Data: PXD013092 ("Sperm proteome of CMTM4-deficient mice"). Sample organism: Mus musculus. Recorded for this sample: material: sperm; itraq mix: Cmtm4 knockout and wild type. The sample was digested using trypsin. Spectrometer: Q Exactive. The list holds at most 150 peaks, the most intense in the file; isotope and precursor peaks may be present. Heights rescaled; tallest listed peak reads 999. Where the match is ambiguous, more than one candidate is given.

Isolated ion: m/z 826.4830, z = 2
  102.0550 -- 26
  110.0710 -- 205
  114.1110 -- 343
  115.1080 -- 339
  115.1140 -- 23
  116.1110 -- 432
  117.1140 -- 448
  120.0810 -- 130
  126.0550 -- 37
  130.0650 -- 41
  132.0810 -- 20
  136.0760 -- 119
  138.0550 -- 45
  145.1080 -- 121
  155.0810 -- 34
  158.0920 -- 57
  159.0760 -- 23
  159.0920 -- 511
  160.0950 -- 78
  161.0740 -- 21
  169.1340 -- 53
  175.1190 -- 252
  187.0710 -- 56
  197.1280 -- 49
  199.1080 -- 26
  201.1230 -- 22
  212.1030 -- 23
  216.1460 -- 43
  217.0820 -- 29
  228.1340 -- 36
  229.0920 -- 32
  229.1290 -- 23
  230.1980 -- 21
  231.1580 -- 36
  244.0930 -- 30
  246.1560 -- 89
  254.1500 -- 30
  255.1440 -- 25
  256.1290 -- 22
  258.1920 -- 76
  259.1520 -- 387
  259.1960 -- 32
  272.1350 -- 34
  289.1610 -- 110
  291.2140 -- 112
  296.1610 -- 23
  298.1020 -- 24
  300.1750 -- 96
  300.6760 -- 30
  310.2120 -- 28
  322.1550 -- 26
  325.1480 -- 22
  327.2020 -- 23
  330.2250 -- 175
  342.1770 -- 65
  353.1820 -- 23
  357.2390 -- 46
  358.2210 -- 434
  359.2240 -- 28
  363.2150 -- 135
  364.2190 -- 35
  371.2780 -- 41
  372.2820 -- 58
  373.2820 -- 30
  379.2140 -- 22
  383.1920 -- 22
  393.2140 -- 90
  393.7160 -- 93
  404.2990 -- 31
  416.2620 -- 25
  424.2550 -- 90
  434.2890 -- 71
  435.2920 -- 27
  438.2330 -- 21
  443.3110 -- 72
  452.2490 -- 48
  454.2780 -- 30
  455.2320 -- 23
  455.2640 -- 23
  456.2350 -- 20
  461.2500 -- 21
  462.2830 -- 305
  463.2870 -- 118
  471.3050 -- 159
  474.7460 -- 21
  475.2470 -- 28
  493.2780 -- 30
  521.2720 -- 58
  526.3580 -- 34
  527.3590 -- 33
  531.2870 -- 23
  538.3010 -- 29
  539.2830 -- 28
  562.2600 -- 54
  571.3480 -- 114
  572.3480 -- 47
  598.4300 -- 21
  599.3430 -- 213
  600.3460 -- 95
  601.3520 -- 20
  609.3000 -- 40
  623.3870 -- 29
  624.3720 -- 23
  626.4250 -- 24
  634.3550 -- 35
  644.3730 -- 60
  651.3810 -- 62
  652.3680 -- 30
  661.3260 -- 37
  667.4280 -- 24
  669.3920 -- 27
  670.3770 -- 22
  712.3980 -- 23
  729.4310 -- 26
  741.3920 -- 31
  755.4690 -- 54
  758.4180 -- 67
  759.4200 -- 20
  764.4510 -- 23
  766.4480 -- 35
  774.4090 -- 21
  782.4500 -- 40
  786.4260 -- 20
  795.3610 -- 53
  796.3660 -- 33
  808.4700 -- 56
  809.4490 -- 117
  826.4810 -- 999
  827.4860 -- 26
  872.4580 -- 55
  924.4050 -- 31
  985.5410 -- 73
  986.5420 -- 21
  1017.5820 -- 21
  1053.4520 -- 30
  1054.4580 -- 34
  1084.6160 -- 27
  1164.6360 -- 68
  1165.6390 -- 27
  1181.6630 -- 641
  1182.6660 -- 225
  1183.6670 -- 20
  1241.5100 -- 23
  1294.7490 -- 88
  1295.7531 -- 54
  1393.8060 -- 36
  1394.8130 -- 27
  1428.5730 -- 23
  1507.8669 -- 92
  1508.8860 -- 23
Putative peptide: [+144.1021]-NVLPVLNNLLENR (0.99)
Mods: an iTRAQ 4-plex tag on the N-terminus; Theoretical neutral mass: 1650.9539 Da; Mass error: -1.5 ppm; Backbone bonds with an ion: 11 of 12; Source protein: von Willebrand factor A domain-containing protein 8 (Vwa8, Q8CC88); Precursor neutral mass: 1650.951 Da; Residues whose order the peaks leave open: L10-E11
Peak assignments: prec++ (826.4810); y10 (1181.6630); reporter (117.1140); b2 (358.2210); reporter (116.1110); b1 (259.1520); reporter (114.1110); reporter (115.1080); y1 (175.1190); y10 13C (1182.6660); a2 (330.2250); b3 (471.3050); whole tag (145.1080); y2 (289.1610); int. PVLN (424.2550); y11 (1294.7490); y8 (985.5410); a3 (443.3110); y10-NH3 (1164.6360); y6 (758.4180); int. LNN (342.1770); int. PVLNNL (651.3810); y5 (644.3730); y1-NH3 (158.0920); y7 (872.4580); y11 13C (1295.7531); a1 (231.1580); y12 (1393.8060); y2-NH3 (272.1350); y6-NH3 (741.3920); b3-NH3 (454.2780); y8++ (493.2780); int. PVLNN (538.3010); int. VLP (310.2120); b2 13C (359.2240); y12 13C (1394.8130); y10-NH3 13C (1165.6390); y9 (1084.6160); immonium E (102.0550); b5 (667.4280); y4 (531.2870); int. LNNL (455.2640); int. VLN (327.2020); reporter (115.1140); y8 13C (986.5420); y6 13C (759.4200); y10 13C2 (1183.6670)